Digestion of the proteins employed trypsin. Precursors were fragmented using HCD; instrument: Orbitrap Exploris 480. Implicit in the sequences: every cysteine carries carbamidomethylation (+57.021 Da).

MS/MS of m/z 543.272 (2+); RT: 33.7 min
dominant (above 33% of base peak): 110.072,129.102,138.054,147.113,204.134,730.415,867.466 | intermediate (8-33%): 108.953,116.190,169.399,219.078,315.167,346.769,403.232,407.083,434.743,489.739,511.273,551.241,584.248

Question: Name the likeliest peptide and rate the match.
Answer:
1. AM[Oxidation]HDLVAQGK (99%)

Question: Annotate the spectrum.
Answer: imm. H = 110.072, y1-H2O = 129.102, y1 = 147.113, y2 = 204.134, b2 = 219.078, y3-NH3 = 315.167, y4 = 403.232, prec-CH4SO^2 = 511.273, b5 = 584.248, y7 = 730.415, y8 = 867.466